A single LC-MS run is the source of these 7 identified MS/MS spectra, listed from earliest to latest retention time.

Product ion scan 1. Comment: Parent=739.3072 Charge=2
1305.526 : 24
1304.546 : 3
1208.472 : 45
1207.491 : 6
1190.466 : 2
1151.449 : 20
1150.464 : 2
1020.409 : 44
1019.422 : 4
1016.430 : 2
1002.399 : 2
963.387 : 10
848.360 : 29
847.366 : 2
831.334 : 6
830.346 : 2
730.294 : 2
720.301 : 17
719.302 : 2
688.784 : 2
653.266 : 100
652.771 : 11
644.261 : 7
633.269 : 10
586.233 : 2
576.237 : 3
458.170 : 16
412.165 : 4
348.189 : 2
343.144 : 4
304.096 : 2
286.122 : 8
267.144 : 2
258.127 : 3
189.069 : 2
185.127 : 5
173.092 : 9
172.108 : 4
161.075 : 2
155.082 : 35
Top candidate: TAPGMGDQSGC[+125.0477]YR[+10.0083] (0.90)
Explained peaks: 155.082 [b(2)-H2O] | 161.075 [internal-GM-CO] | 173.092 [b(2)] | 185.127 [y(1)] | 189.069 [internal-GM] | 286.122 [internal-PGM] | 304.096 [internal-MGD] | 343.144 [internal-PGMG] | 348.189 [y(2)] | 458.170 [internal-PGMGD] | 586.233 [internal-PGMGDQ] | 633.269 [y(4)] | 644.261 [y(11)-H2O^2] | 653.266 [y(11)^2] | 688.784 [y(12)^2] | 720.301 [y(5)] | 830.346 [y(6)-H2O] | 831.334 [y(6)-NH3] | 848.360 [y(6)] | 963.387 [y(7)] | 1002.399 [y(8)-H2O] | 1020.409 [y(8)] | 1151.449 [y(9)] | 1190.466 [y(10)-H2O] | 1208.472 [y(10)] | 1305.526 [y(11)]

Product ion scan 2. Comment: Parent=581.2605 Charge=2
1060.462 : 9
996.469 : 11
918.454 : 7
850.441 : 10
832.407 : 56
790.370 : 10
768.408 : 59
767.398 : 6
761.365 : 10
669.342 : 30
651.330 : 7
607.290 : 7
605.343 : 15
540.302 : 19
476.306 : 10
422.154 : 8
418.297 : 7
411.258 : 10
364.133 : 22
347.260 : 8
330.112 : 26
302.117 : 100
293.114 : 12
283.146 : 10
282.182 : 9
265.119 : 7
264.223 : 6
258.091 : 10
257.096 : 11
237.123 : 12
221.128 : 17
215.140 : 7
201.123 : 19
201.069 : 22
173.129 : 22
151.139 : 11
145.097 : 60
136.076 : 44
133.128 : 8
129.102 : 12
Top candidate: TC[+125.0477]YEEM[+15.9949]LK[+4.0251] (0.90)
Explained peaks: 133.128 [y(1)-H2O] | 136.076 [Y immonium] | 151.139 [y(1)] | 264.223 [y(2)] | 265.119 [internal-YE-CO] | 293.114 [internal-YE] | 302.117 [a(2)] | 330.112 [b(2)] | 347.260 [y(3)-CH4SO] | 411.258 [y(3)] | 422.154 [internal-YEE] | 476.306 [y(4)-CH4SO] | 540.302 [y(4)] | 605.343 [y(5)-CH4SO] | 651.330 [y(5)-H2O] | 669.342 [y(5)] | 768.408 [y(6)-CH4SO] | 832.407 [y(6)] | 996.469 [y(7)-CH4SO] | 1060.462 [y(7)]

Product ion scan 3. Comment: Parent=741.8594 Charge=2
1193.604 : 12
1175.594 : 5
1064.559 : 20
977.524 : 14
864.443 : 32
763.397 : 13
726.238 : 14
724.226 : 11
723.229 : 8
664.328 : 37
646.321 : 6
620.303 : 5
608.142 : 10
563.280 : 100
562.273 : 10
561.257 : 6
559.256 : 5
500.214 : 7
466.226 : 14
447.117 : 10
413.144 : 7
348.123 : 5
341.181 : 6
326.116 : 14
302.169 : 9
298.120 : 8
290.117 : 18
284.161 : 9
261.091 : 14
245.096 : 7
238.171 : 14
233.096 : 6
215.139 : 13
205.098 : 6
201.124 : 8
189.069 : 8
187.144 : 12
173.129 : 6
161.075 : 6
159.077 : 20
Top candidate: TGMESLTVTPC[+125.0477]SK[+4.0251] (0.90)
Explained peaks: 159.077 [b(2)] | 161.075 [internal-GM-CO] | 173.129 [internal-SL-CO] | 187.144 [internal-LT-CO] | 189.069 [internal-GM] | 201.124 [internal-SL] | 215.139 [internal-LT] | 233.096 [internal-ME-CO] | 238.171 [y(2)] | 261.091 [internal-ME] | 284.161 [internal-SLT-H2O] | 290.117 [b(3)] | 298.120 [internal-PC[+125.0477]-CO] | 302.169 [internal-SLT] | 326.116 [internal-PC[+125.0477]] | 348.123 [internal-MES] | 466.226 [y(3)] | 563.280 [y(4)] | 646.321 [y(5)-H2O] | 664.328 [y(5)] | 763.397 [y(6)] | 864.443 [y(7)] | 977.524 [y(8)] | 1064.559 [y(9)] | 1175.594 [y(10)-H2O] | 1193.604 [y(10)]

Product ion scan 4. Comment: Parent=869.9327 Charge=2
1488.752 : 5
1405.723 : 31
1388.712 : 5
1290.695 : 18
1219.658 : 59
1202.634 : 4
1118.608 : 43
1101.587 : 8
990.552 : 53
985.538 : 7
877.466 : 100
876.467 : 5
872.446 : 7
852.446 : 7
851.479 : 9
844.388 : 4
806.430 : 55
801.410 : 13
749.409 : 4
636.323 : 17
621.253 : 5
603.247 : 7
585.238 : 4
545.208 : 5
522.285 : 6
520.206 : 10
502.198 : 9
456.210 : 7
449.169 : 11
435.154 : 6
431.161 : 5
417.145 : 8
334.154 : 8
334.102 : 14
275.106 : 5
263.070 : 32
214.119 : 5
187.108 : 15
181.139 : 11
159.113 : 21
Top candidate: SVM[+15.9949]DATQIAGLNC[+125.0477]LR[+6.0201] (0.90)
Explained peaks: 159.113 [a(2)] | 181.139 [y(1)] | 187.108 [b(2)] | 263.070 [internal-M[+15.9949]D] | 431.161 [b(4)-H2O] | 435.154 [internal-M[+15.9949]DAT] | 449.169 [b(4)] | 456.210 [b(5)-CH4SO] | 502.198 [b(5)-H2O] | 520.206 [b(5)] | 522.285 [y(3)] | 603.247 [b(6)-H2O] | 621.253 [b(6)] | 636.323 [y(4)] | 749.409 [y(5)] | 806.430 [y(6)] | 844.388 [b(8)-H2O] | 877.466 [y(7)] | 990.552 [y(8)] | 1101.587 [y(9)-NH3] | 1118.608 [y(9)] | 1202.634 [y(10)-NH3] | 1219.658 [y(10)] | 1290.695 [y(11)] | 1405.723 [y(12)] | 1488.752 [y(13)-CH4SO]

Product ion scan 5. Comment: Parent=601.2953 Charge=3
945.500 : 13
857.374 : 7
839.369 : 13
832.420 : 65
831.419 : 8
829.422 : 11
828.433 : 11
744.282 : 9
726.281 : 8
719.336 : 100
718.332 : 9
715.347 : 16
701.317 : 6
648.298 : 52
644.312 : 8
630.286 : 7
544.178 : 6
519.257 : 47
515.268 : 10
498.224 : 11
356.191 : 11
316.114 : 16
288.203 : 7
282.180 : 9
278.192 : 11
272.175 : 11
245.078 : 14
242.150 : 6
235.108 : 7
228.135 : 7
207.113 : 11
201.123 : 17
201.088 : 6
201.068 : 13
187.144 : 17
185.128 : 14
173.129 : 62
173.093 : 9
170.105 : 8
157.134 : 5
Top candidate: TVDEAC[+125.0477]LLLAEYNGR[+10.0083] (0.90)
Explained peaks: 173.093 [internal-EA-CO] | 173.129 [a(2)] | 185.128 [y(1)] | 201.088 [internal-EA] | 201.123 [b(2)] | 242.150 [y(2)] | 245.078 [internal-DE] | 316.114 [internal-DEA] | 356.191 [y(3)] | 498.224 [b(5)-H2O] | 519.257 [y(4)] | 630.286 [y(5)-H2O] | 648.298 [y(5)] | 701.317 [y(6)-H2O] | 719.336 [y(6)] | 726.281 [b(6)-H2O] | 744.282 [b(6)] | 832.420 [y(7)] | 839.369 [b(7)-H2O] | 857.374 [b(7)] | 945.500 [y(8)]

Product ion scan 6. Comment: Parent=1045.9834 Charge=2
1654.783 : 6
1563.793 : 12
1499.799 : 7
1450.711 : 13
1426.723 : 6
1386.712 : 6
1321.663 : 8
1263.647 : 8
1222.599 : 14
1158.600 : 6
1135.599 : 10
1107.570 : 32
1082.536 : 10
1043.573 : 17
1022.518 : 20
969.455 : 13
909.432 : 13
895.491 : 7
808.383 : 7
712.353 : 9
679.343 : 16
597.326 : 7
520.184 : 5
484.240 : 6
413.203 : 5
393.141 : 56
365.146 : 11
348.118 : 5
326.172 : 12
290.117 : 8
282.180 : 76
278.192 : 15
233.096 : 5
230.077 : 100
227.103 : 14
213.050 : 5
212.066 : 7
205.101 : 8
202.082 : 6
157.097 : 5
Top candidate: TMGFC[+125.0477]YQILTEPNADPR[+10.0083] (0.90)
Explained peaks: 205.101 [a(2)] | 233.096 [b(2)] | 282.180 [y(2)] | 290.117 [b(3)] | 520.184 [internal-C[+125.0477]YQ] | 679.343 [y(6)] | 808.383 [y(7)] | 909.432 [y(8)] | 1022.518 [y(9)] | 1135.599 [y(10)] | 1263.647 [y(11)] | 1426.723 [y(12)] | 1654.783 [y(13)]

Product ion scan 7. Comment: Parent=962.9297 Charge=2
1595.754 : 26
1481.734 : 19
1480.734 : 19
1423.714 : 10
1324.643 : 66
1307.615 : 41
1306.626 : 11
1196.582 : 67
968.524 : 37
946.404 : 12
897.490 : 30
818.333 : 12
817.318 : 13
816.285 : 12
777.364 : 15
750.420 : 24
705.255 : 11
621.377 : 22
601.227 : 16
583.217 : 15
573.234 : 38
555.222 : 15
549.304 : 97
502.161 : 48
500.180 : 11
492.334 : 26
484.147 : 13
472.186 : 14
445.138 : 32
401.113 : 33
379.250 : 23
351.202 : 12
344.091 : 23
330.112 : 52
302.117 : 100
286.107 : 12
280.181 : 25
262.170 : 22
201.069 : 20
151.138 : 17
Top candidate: TC[+125.0477]DGVQC[+125.0477]AFEELVEK[+4.0251] (0.90)
Explained peaks: 151.138 [y(1)] | 262.170 [y(2)-H2O] | 280.181 [y(2)] | 302.117 [a(2)] | 330.112 [b(2)] | 344.091 [internal-C[+125.0477]D] | 379.250 [y(3)] | 401.113 [internal-C[+125.0477]DG] | 445.138 [b(3)] | 484.147 [b(4)-H2O] | 492.334 [y(4)] | 500.180 [internal-C[+125.0477]DGV] | 502.161 [b(4)] | 573.234 [a(5)] | 583.217 [b(5)-H2O] | 601.227 [b(5)] | 621.377 [y(5)] | 750.420 [y(6)] | 897.490 [y(7)] | 968.524 [y(8)] | 1196.582 [y(9)] | 1306.626 [y(10)-H2O] | 1307.615 [y(10)-NH3] | 1324.643 [y(10)] | 1423.714 [y(11)] | 1480.734 [y(12)] | 1481.734 [y(12) M+1] | 1595.754 [y(13)]

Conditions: Sample from Homo sapiens. Experimental condition: strain: HAP1; material: cells; dose: 5 µM; time: 4 hours; extract: diGly (ubiquitin remnant) peptide enrichment. Proteins were proteolysed with trypsin. Spectra were acquired by HCD fragmentation; the instrument was Q Exactive Plus.